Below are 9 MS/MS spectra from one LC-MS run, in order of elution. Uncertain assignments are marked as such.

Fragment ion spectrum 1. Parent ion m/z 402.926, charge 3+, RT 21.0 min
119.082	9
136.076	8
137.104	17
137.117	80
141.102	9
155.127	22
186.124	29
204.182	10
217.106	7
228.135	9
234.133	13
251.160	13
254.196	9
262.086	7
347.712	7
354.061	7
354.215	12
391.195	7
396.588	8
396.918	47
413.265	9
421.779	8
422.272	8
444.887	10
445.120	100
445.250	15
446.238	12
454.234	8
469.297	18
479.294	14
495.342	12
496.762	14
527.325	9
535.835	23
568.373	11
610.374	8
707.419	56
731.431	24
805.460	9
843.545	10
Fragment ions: 137.12 y1-H2O, 155.13 y1, 254.20 y2, 347.71 b6-H2O++, 354.22 y6++, 396.92 parent-H2O+++, 413.27 b7++, 422.27 y7++, 454.23 internal-PDLQ, 479.29 y8++, 495.34 y4, 527.33 y9-NH3++, 535.84 y9++, 610.37 y5, 707.42 y6, 843.55 y7
First choice: K(+8)LNK(+8)PDLQVK(+8)
Confidence: 99%
Molecular formula: C35[13C]18H95N9[15N]6O15; Calculated mass: 1205.7558 Da; Bond coverage: 9 of 9; From protein: Glutamate/aspartate import solute-binding protein (gltI, P37902); Species: Escherichia coli; Residues the ladder does not order: none

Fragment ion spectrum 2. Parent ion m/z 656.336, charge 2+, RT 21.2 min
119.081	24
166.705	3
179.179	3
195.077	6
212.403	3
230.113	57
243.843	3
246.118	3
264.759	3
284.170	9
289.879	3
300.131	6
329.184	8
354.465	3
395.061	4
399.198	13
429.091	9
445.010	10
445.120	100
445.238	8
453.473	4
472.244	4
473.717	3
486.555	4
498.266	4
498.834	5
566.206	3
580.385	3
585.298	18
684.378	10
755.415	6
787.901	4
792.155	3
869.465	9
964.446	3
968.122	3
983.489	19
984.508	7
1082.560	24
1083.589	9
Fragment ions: 230.11 b2, 284.17 y2, 300.13 internal-NNA, 329.18 b3, 399.20 y3, 498.27 y4, 585.30 y5, 684.38 y6, 755.42 y7, 983.49 y9, 1082.56 y10
First choice: TQVNNAVSVDEK(+8)
Confidence: 99%
Molecular formula: C47[13C]6H90N14[15N]2O22; Calculated mass: 1310.6558 Da; Bond coverage: 8 of 11; From protein: PTS system mannose-specific EIIAB component (manX, P69799); Species: Escherichia coli; Residues the ladder does not order: T1-Q2, E11-K12

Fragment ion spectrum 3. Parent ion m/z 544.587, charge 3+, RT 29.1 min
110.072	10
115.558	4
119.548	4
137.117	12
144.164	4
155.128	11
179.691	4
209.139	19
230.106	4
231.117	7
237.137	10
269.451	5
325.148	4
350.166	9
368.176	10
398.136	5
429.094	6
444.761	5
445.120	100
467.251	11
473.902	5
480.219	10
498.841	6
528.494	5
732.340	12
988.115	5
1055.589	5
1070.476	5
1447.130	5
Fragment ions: 110.07 immonium H, 137.12 y1-H2O, 155.13 y1, 209.14 a2, 237.14 b2, 350.17 b3-H2O, 368.18 b3, 467.25 b4, 480.22 y9-H2O++, 732.34 y6
First choice: HVMVSTGTSDADFEK(+8)
Confidence: 85%
Molecular formula: C62[13C]6H106N16[15N]2O26S; Calculated mass: 1630.7388 Da; Bond coverage: 5 of 14; From protein: GMP reductase (guaC, Q8X984); Species: Escherichia coli; Residues the ladder does not order: H1-V2, S5-S9, D10-E14

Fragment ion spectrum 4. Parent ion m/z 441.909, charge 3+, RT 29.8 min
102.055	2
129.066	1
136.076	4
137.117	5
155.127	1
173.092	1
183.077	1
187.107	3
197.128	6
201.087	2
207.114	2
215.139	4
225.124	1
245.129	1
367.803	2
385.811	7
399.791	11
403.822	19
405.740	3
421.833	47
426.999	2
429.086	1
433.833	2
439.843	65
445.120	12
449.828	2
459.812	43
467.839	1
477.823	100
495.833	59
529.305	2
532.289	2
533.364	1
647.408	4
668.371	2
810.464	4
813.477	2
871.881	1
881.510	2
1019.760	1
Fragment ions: 102.06 a1, 136.08 immonium Y, 137.12 y1-H2O, 155.13 y1, 215.14 a2, 225.12 b2-H2O, 405.74 y6++, 532.29 y9-H2O++, 533.36 y4, 647.41 y5, 810.46 y6, 881.51 y7
First choice: EIEAAYNELK(+8)K(+8)
Confidence: 75%

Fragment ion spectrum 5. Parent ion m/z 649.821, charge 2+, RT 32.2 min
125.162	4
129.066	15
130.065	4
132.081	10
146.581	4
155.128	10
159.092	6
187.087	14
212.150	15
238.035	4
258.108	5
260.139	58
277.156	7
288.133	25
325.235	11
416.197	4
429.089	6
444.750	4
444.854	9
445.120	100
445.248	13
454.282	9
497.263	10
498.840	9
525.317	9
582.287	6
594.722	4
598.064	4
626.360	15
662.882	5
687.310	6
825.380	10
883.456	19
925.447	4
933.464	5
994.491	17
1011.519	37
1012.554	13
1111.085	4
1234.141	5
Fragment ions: 155.13 y1, 159.09 immonium W, 212.15 y2, 258.11 internal-QE, 260.14 a2, 288.13 b2, 325.24 y3, 416.20 b3, 454.28 y4, 497.26 y9-H2O++, 525.32 y5, 626.36 y6, 883.46 y8, 994.49 y9-NH3, 1011.52 y9
First choice: TWQEQTAELGK(+8)
Confidence: 90%
Molecular formula: C50[13C]6H87N13[15N]2O20; Calculated mass: 1297.6394 Da; Bond coverage: 8 of 10; From protein: Galactose-1-phosphate uridylyltransferase (galT, P09148); Species: Escherichia coli; Residues the ladder does not order: T1-W2, E4-Q5

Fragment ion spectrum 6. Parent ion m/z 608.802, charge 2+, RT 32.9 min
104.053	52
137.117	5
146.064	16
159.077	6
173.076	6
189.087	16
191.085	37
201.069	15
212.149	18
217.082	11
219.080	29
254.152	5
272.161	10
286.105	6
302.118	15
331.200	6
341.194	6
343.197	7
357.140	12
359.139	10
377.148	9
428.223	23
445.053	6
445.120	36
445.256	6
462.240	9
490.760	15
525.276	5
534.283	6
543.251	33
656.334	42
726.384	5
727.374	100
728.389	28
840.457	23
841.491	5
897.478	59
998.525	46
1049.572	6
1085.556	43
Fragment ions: 104.05 immonium M, 137.12 y1-H2O, 159.08 internal-TG, 189.09 internal-ST, 191.09 a2, 201.07 b2-H2O, 212.15 y2, 217.08 internal-SE, 219.08 b2, 254.15 internal-TGL-H2O, 272.16 internal-TGL, 302.12 b3-H2O, 341.19 y3, 343.20 internal-TGLA, 359.14 b4-H2O, 377.15 b4, 428.22 y4, 490.76 y10-H2O++, 543.25 y5, 656.33 y6, 727.37 y7, 840.46 y8, 897.48 y9, 998.53 y10, 1085.56 y11
First choice: MSTGLALDSEGK(+8)
Confidence: 99%
Molecular formula: C43[13C]6H85N11[15N]2O20S; Calculated mass: 1215.5897 Da; Bond coverage: 10 of 11; From protein: Uncharacterized protein YncE (yncE, P76116); Species: Escherichia coli; Residues the ladder does not order: G11-K12

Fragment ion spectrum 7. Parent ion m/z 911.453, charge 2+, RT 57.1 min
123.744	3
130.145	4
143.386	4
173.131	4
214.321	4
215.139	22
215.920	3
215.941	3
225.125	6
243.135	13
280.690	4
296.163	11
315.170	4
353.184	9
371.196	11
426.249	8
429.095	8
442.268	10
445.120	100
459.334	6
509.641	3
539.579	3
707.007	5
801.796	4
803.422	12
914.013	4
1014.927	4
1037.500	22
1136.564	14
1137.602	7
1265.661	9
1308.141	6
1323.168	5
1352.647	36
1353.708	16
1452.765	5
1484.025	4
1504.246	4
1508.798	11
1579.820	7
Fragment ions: 215.14 a2, 225.13 b2-H2O, 243.14 b2, 296.16 b3-H2O, 315.17 internal-AGVS, 353.18 b4-H2O, 371.20 b4, 426.25 y4, 1037.50 y9, 1136.56 y10, 1352.65 y12
First choice: ELAGVSEVSFTEFAAEK(+8)
Confidence: 90%
Molecular formula: C75[13C]6H124N16[15N]2O29; Calculated mass: 1820.8924 Da; Bond coverage: 6 of 16; From protein: Nucleoid-associated protein YejK (yejK, Q8XE68); Species: Escherichia coli; Residues the ladder does not order: E1-L2, A3-G4, S6-E7, S9-F13, A14-K17

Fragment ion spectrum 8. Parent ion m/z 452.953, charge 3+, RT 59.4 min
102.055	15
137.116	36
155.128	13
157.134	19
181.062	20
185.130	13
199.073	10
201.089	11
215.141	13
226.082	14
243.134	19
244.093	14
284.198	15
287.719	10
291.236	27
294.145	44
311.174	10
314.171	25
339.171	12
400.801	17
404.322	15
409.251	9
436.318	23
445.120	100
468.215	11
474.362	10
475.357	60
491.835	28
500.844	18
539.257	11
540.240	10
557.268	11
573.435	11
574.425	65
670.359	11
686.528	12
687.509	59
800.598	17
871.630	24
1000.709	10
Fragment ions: 102.06 a1, 137.12 y1-H2O, 155.13 y1, 157.13 internal-AL-CO, 185.13 internal-AL, 201.09 internal-EA, 215.14 internal-LE-CO, 226.08 b2-H2O, 243.13 internal-LE, 244.09 b2, 284.20 internal-LVA, 287.72 y5++, 291.24 y2, 314.17 internal-LEA, 339.17 b3-H2O, 400.80 y7++, 404.32 y3, 436.32 y8++, 468.22 b4-H2O, 475.36 y4, 491.84 y9-H2O++, 500.84 y9++, 540.24 b5-NH3, 574.43 y5, 687.51 y6, 800.60 y7, 871.63 y8
First choice: ENLEALLVALK(+8)K(+8)
Confidence: 99%
Molecular formula: C49[13C]12H109N11[15N]4O18; Calculated mass: 1355.8359 Da; Bond coverage: 10 of 11; From protein: Large ribosomal subunit protein uL1 (rplA, P0A7L2); Species: Escherichia coli; Residues the ladder does not order: E1-N2

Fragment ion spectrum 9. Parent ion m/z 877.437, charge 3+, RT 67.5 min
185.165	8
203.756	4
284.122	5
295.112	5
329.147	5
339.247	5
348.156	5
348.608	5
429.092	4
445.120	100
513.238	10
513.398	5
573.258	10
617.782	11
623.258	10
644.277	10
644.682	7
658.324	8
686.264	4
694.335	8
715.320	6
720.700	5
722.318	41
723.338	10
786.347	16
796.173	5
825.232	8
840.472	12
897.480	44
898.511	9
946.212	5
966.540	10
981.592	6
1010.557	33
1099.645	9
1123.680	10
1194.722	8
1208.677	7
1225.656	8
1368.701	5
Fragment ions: 284.12 internal-PEG, 295.11 b2, 329.15 internal-QEA, 339.25 y3, 623.26 b5, 658.32 b6-CH4SO, 722.32 b6, 897.48 y9, 1010.56 y10
First choice: FM(ox)QEAVPEGTGAMAAIIGLDDASIAK(+8)
Confidence: 60%

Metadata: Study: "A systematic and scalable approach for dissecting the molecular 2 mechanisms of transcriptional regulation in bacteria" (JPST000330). The sample is from Escherichia coli. Protease: trypsin. MS/MS on LTQ Orbitrap Elite, fragmentation by HCD.